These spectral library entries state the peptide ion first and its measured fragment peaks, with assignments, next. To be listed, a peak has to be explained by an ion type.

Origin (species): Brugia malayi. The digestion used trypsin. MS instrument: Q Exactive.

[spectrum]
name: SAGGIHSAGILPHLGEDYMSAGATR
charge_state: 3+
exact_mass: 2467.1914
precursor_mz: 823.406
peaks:
[102.055, 11] [immonium E]
[110.071, 100] [immonium H]
[112.087, 8] [immonium R-NH3]
[131.081, 18] [a2+]
[136.075, 10] [immonium Y]
[159.076, 16] [b2+]
[175.118, 15] [y1+]
[188.102, 7] [a3+]
[207.123, 23] [internal PH-CO]
[216.097, 12] [b3+]
[223.155, 9] [internal IH-CO]
[225.097, 13] [internal HS]
[235.118, 31] [internal PH]
[251.150, 11] [internal IH]
[273.118, 15] [b4+]
[302.098, 8] [internal GED]
[523.260, 19] [b6+]
[599.818, 12] [b13++]
[610.292, 10] [b7+]
[656.360, 10] [b14++]
[693.332, 8] [y7+]
[738.347, 14] [b9+]
[752.842, 16] [y14++]
[817.730, 16] [parent-NH3+++]
[851.432, 24] [b10+]
[856.395, 21] [y8+]
[964.518, 22] [b11+]
[971.423, 12] [y9+]
[1157.484, 41] [y11+]
[1270.567, 27] [y12+]
[1407.619, 9] [y13+]
[1504.676, 11] [y14+]
Posterior probability: 0.99

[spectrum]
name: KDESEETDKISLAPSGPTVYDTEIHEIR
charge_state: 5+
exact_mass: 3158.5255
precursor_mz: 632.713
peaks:
[102.055, 30] [immonium E]
[110.071, 96] [immonium H]
[136.075, 100] [immonium Y]
[157.097, 25] [internal PS-CO]
[167.081, 24] [internal PS-H2O]
[171.112, 36] [internal PT-CO]
[173.128, 72] [internal IS-CO]
[175.118, 55] [y1+]
[181.096, 34] [internal PT-H2O]
[185.092, 21] [internal PS]
[199.107, 21] [internal PT]
[201.123, 44] [internal IS]
[226.118, 21] [b2-H2O+]
[238.118, 28] [internal APS-H2O]
[244.128, 22] [b2+]
[256.128, 19] [internal APS]
[267.108, 21] [internal HE]
[288.202, 66] [y2+]
[334.197, 19] [y5++]
[417.244, 29] [y3+]
[449.241, 42] [y7++]
[491.582, 94] [y12+++]
[554.303, 73] [y4+]
[571.951, 97] [y15+++]
[589.243, 23] [b5+]
[629.105, 19] [parent-H2O^5]
[629.308, 89] [b18+++]
[637.819, 42] [y10++]
[667.388, 51] [y5+]
[688.338, 40] [b12++]
[714.840, 25] [b13-H2O++]
[723.848, 86] [b13++]
[736.869, 55] [y12++]
[765.378, 26] [y13++]
[808.895, 42] [y14++]
[815.887, 27] [b15++]
[835.395, 22] [b16-H2O++]
[844.403, 36] [b16++]
[857.423, 23] [y15++]
[897.478, 42] [y7+]
[934.360, 46] [b8+]
[1012.503, 47] [y8+]
Posterior probability: 0.99

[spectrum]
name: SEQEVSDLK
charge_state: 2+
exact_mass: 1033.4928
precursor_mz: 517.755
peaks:
[101.072, 43] [immonium Q]
[102.055, 21] [immonium E]
[129.103, 34] [y1-H2O+]
[130.087, 32] [y1-NH3+]
[147.113, 53] [y1+]
[189.087, 100] [a2+]
[217.082, 86] [b2+]
[230.114, 12] [internal EQ-CO]
[240.098, 20] [internal EQ-H2O]
[242.186, 10] [y2-H2O+]
[258.108, 19] [internal EQ]
[260.197, 50] [y2+]
[284.126, 8] [internal VSD-H2O]
[302.134, 8] [internal VSD]
[345.140, 12] [b3+]
[375.223, 14] [y3+]
[400.711, 12] [y7-H2O++]
[409.716, 11] [y7++]
[462.256, 38] [y4+]
[474.184, 13] [b4+]
[561.324, 26] [y5+]
[690.366, 29] [y6+]
[801.397, 15] [y7-NH3+]
[818.424, 56] [y7+]
Posterior probability: 0.99

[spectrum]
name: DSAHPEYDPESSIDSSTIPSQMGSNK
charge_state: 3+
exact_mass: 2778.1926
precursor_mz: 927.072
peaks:
[101.071, 9] [immonium Q]
[102.055, 4] [immonium E]
[110.071, 41] [immonium H]
[129.102, 13] [y1-H2O+]
[147.112, 4] [y1+]
[157.096, 4] [internal PS-CO]
[167.080, 5] [internal PS-H2O]
[173.127, 9] [internal SI-CO]
[175.070, 7] [a2+]
[185.091, 5] [internal PS]
[199.106, 11] [internal PE-CO]
[201.122, 5] [internal SI]
[203.065, 9] [b2+]
[216.096, 4] [internal SQ]
[227.101, 25] [internal PE]
[229.117, 4] [internal ID]
[235.117, 4] [internal HP]
[244.128, 4] [y2-NH3+]
[261.154, 6] [y2+]
[295.138, 12] [internal PSQ-H2O]
[296.121, 10] [internal PES-H2O]
[313.148, 15] [internal PSQ]
[314.132, 5] [internal PES]
[316.148, 6] [internal SID]
[348.185, 5] [y3+]
[383.166, 13] [a4+]
[403.180, 4] [internal SSID]
[405.206, 15] [y4+]
[411.159, 27] [b4+]
[424.697, 10] [y8++]
[444.188, 4] [internal PSQM]
[505.190, 13] [internal PEYD]
[506.701, 4] [b9++]
[536.246, 12] [y5+]
[571.221, 7] [b10++]
[629.273, 4] [internal PESSID]
[637.253, 6] [b6+]
[647.277, 4] [y6-NH3+]
[649.246, 8] [b12-H2O++]
[705.789, 5] [b13-H2O++]
[751.334, 7] [y7+]
[772.310, 7] [b14++]
[800.315, 9] [b7+]
[815.823, 8] [b15++]
[830.377, 4] [y8-H2O+]
[831.364, 6] [y8-NH3+]
[848.387, 100] [y8+]
[900.857, 8] [b17-H2O++]
[915.337, 40] [b8+]
[957.400, 8] [b18-H2O++]
[961.471, 11] [y9+]
[1062.517, 8] [y10+]
[1141.436, 10] [b10+]
[1149.551, 4] [y11+]
[1228.467, 4] [b11+]
[1297.488, 10] [b12-H2O+]
[1315.490, 6] [b12+]
[1351.607, 8] [y13+]
Posterior probability: 0.99

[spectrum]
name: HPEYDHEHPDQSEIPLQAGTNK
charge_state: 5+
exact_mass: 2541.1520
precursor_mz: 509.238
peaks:
[101.071, 37] [immonium Q]
[102.055, 21] [immonium E]
[110.071, 88] [immonium H]
[129.066, 6] [internal AG]
[129.102, 34] [y1-H2O+]
[130.086, 6] [y1-NH3+]
[147.112, 11] [y1+]
[183.149, 19] [internal IP-CO]
[209.091, 10] [internal PE-H2O]
[211.143, 8] [internal IP]
[213.086, 8] [internal PD]
[227.102, 7] [internal PE]
[235.118, 27] [b2+]
[244.128, 9] [y2-NH3+]
[261.155, 16] [y2+]
[300.658, 8] [y6-H2O++]
[309.663, 6] [y6++]
[339.201, 6] [internal PLQ]
[341.145, 12] [internal PDQ]
[346.150, 16] [b3-H2O+]
[362.202, 8] [y3+]
[401.213, 6] [y4-H2O+]
[414.732, 7] [y8++]
[419.223, 32] [y4+]
[419.833, 5] [b10+++]
[462.520, 6] [b11+++]
[472.250, 5] [y5-H2O+]
[490.260, 58] [y5+]
[523.207, 9] [b8++]
[534.545, 34] [b13+++]
[572.240, 8] [b14+++]
[572.573, 11] [b14+++ isotope]
[600.308, 7] [y6-H2O+]
[601.291, 28] [y6-NH3+]
[618.318, 23] [y6+]
[629.247, 12] [b10++]
[642.248, 7] [b5+]
[693.276, 14] [b11++]
[727.787, 13] [b12-H2O++]
[728.287, 13] [b12-H2O++ isotope]
[731.404, 6] [y7+]
[736.793, 12] [b12++]
[792.307, 29] [b13-H2O++]
[801.313, 100] [b13++]
[857.855, 27] [b14++]
[890.340, 6] [b7-H2O+]
[908.349, 13] [b7+]
[1027.401, 6] [b8-H2O+]
[1045.407, 9] [b8+]
Posterior probability: 0.99